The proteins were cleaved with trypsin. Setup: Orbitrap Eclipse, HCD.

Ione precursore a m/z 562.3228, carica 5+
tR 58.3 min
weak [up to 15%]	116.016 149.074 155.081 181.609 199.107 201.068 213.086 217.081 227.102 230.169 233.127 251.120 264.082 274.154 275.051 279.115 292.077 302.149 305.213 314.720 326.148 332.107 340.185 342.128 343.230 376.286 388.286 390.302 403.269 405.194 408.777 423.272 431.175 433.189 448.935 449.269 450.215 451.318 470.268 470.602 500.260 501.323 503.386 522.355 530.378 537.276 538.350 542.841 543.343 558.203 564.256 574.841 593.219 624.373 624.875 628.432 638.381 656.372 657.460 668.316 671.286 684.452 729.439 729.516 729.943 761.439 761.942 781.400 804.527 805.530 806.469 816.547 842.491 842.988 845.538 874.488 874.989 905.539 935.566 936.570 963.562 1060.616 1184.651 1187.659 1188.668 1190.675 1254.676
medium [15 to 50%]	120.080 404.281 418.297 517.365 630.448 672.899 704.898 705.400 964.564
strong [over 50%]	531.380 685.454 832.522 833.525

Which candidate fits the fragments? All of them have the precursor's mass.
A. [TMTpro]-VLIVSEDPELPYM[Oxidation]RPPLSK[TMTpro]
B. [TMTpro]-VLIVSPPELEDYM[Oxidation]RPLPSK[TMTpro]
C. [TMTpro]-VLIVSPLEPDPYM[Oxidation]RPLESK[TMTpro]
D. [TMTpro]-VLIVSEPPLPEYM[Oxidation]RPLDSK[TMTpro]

A, which is [TMTpro]-VLIVSEDPELPYM[Oxidation]RPPLSK[TMTpro]. Tally of matched b and y ions: 17 for A, 12 for B, 7 for C and 7 for D.

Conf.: 99%
Fragment matches: cleaved tag = 305.213; a1 = 376.286; b1 = 404.281; y5^2 = 423.272; y1 = 451.318; y9^3 = 470.268; y9^3 iso1 = 470.602; y6^2 = 501.323; b2 = 517.365; y2 = 538.350; y7-64^2 = 542.841; y7-64^2 iso1 = 543.343; y7^2 = 574.841; y8-64^2 = 624.373; y8-64^2 iso1 = 624.875; b3 = 630.448; y8^2 = 656.372; y9-64^2 = 672.899; y9^2 = 704.898; y9^2 iso1 = 705.400; y10-64^2 = 729.439; b4 = 729.516; y10^2 = 761.439; y10^2 iso1 = 761.942; b5 = 816.547; y12-64^2 = 842.491; y5 = 845.538; y12^2 = 874.488; y12^2 iso1 = 874.989; b7 = 1060.616